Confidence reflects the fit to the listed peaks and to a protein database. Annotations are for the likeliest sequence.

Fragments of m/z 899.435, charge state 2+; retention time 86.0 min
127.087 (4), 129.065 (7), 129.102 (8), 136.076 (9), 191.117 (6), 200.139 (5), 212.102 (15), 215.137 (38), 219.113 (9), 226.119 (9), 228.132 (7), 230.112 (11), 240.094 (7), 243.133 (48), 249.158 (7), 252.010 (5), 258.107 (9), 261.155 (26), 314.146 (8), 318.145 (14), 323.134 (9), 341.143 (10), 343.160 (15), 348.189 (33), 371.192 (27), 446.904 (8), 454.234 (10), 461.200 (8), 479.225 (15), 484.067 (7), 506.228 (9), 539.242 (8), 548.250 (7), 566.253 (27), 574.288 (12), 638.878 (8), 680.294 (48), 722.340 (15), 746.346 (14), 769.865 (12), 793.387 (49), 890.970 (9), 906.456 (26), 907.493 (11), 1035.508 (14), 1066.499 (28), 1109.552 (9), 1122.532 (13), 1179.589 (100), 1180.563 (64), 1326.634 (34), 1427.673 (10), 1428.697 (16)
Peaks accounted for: 261.155 y2; 348.189 y3; 479.225 y4; 566.253 y5; 680.294 y6; 793.387 y7; 906.456 y8; 1035.508 y9; 1122.532 y10; 1179.589 y11; 1326.634 y12; 1427.673 y13; 243.133 b2; 371.192 b3; 129.102 y1-H2O; 548.250 y5-H2O; 769.865 y14-NH3^2; 454.234 b4-H2O; 746.346 b7-NH3; 215.137 a2; 200.139 int LN-CO; 212.102 int QT-H2O; 228.132 int LN; 230.112 int QT; 258.107 int EQ
Candidates, best first: {"LEQTFGSELLNSMSNK": 0.99}
Calculated monoisotopic mass: 1796.8615 Da
Share of listed intensity explained: 65%
Bonds covered: 13 of 15
Protein match: Sorting assembly machinery 37 kDa subunit (SAM37, P50110)
Position in protein: 275-290
Species: Saccharomyces cerevisiae
Precursor neutral mass: 1796.855 Da
Order taken from the database: L1-E2, N15-K16

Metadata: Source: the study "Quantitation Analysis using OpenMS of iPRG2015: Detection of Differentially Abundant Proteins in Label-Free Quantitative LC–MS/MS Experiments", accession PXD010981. Origin (species): Saccharomyces cerevisiae. The sample: strain: S288c (ATCC 204508); material: tryptic digest of whole cells with spiked-in protein digests; spike-in mixture: sample 1. Peptides were produced with trypsin as the protease. Fragment spectra were generated by HCD and measured on Q Exactive.